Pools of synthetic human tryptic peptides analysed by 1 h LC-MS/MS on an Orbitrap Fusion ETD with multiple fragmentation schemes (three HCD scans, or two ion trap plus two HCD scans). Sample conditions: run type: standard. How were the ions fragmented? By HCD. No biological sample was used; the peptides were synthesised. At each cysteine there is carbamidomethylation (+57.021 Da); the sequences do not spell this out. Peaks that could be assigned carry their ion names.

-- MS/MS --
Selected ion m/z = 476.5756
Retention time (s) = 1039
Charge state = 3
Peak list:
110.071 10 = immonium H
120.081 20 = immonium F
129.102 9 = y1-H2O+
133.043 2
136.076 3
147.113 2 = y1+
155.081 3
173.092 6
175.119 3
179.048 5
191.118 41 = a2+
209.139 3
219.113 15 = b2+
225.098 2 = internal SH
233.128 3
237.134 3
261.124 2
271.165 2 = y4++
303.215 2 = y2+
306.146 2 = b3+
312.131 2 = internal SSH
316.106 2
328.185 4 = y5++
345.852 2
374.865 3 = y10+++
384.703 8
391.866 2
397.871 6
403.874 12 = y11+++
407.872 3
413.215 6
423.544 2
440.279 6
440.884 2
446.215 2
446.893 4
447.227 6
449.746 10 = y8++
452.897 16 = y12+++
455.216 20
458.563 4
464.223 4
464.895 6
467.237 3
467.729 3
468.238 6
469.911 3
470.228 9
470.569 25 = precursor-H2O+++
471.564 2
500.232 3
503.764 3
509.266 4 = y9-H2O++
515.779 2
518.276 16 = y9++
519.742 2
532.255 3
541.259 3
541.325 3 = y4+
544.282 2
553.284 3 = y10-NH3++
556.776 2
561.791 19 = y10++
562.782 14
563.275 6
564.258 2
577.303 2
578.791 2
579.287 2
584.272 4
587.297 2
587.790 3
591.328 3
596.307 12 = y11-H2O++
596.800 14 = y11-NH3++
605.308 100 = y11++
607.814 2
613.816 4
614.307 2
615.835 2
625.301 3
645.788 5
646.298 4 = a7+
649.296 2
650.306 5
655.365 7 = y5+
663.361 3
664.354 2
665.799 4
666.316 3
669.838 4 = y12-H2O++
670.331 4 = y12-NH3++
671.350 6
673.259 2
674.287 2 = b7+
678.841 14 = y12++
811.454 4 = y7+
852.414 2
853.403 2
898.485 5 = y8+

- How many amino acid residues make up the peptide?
  13 amino acid residues.

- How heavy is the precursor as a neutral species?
  With 1.00728 as the proton mass, (m/z − 1.00728) × 3 = 1426.705 Da.

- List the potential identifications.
  AFSSHSGVNTHRK
Probability correct: 99%
Close rivals: -